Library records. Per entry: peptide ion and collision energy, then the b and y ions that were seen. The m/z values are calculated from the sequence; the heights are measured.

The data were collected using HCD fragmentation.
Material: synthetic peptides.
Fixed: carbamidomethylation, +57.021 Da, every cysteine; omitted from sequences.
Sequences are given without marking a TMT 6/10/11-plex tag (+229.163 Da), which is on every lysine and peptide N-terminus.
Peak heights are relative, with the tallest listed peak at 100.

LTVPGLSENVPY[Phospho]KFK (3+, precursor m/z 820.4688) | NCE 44
343.25 56 b1
376.28 25 y1
440.80 3 y3++
444.30 100 b2
523.34 14 y2
543.37 63 b3
610.85 17 y5++
660.38 3 y6++
810.53 7 b6
880.60 4 y3
897.56 4 b7
1026.60 3 b8
1220.68 8 y5

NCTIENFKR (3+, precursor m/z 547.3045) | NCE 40
175.12 90 y1
266.69 4 y2++
340.23 10 y3++
344.21 45 b1
397.25 59 y4++
461.77 6 y5++
504.24 53 b2
518.31 11 y6++
532.38 5 y2
568.83 12 y7++
605.29 100 b3
648.85 22 y8++
679.45 4 y3
718.38 40 b4
793.49 13 y4
847.42 37 b5
922.53 17 y5
961.46 24 b6
1035.61 11 y6
1108.53 11 b7
1136.66 9 y7
1296.69 7 y8

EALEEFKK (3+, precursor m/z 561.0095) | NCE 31
359.21 60 b1
367.27 15 y2++
376.28 37 y1
430.25 32 b2
440.80 100 y3++
505.33 77 y4++
543.33 47 b3
569.85 31 y5++
626.39 33 y6++
653.38 35 b7++
661.91 100 y7++
672.38 48 b4
733.53 5 y2
801.42 55 b5
948.49 9 b6
1009.64 4 y4

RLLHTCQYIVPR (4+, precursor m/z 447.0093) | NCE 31
136.59 1 y2++
175.12 35 y1
186.12 2 y3++
250.50 2 b4+++
272.17 51 y2
284.19 3 b5+++
306.72 2 b3++
337.53 8 b6+++
371.24 70 y3
375.25 27 b4++
380.22 12 b7+++
386.27 2 b1
425.78 13 b5++
434.57 2 b8+++
484.32 85 y4
505.79 53 b6++
537.64 1 b11+++
569.82 100 b7++
612.44 3 b3
643.84 3 y10++
647.39 37 y5
651.35 33 b8++
700.38 1 y11++
707.89 4 b9++
749.50 3 b4
775.45 7 y6
1010.58 1 b6

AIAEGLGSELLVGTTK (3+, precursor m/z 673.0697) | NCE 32
376.28 42 y1
414.29 8 b2
477.32 25 y2
578.37 29 y3
614.37 12 b4
635.39 100 y4
671.39 17 b5
673.91 12 y11++
734.46 46 y5
784.48 25 b6
841.50 21 b7
847.55 12 y6
928.53 8 b8
1057.57 54 b9
1170.66 25 b10
1283.74 8 b11

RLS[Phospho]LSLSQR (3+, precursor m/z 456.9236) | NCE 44
175.12 79 y1
193.64 100 b1++
250.18 8 b2++
303.18 13 y2
333.68 2 b3++
386.27 13 b1
390.21 65 y3
499.36 5 b2
503.29 28 y4
590.33 41 y5
703.41 8 y6

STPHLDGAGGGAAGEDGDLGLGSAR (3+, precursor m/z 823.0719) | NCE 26
175.12 5 y1
246.16 2 y2
326.68 32 b4++
333.19 3 y3
383.23 15 b5++
390.21 14 y4
418.25 7 b2
440.74 41 b6++
469.25 39 b7++
503.29 4 y5
504.77 55 b8++
515.30 1 b3
533.28 33 b9++
560.32 17 y6
561.79 30 b10++
573.77 1 y12++
590.30 65 b11++
609.29 3 y13++
625.82 100 b12++
644.81 2 y14++
652.36 21 b4
661.34 76 b13++
673.40 24 y7
689.85 19 b14++
701.83 2 y16++
730.34 4 y17++
754.37 28 b15++
765.45 8 b5
765.86 1 y18++
788.43 5 y8
794.37 3 y19++
811.88 26 b16++
840.39 3 b17++
845.45 26 y9
851.89 2 y20++
880.47 9 b6
897.91 25 b18++
908.43 5 y21++
937.49 2 b7
954.45 8 b19++
960.47 25 y10
982.96 9 b20++
1008.53 7 b8
1025.48 4 y23++
1039.50 7 b21++
1065.55 3 b9
1068.01 3 b22++
1089.52 11 y11
1111.53 2 b23++
1122.57 3 b10
1146.54 61 y12
1147.05 2 b24++
1179.60 2 b11
1217.58 41 y13
1250.63 3 b12
1288.61 10 y14
1321.67 1 b13
1345.63 13 y15
1402.66 13 y16
1459.68 24 y17
1530.71 4 y18
1587.74 8 y19
1702.76 5 y20

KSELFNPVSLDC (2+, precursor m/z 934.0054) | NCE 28
179.05 11 y1
294.08 27 y2
407.16 8 y3
494.19 15 y4
587.43 5 b1
589.35 65 b6++
637.88 32 b7++
674.46 1 b2
687.41 100 b8++
690.31 33 y6
730.93 60 b9++
787.47 14 b10++
803.50 4 b3
804.36 4 y7
844.98 72 b11++
916.59 5 b4
1063.66 9 b5
1177.70 23 b6
1373.82 5 b8
1460.85 1 b9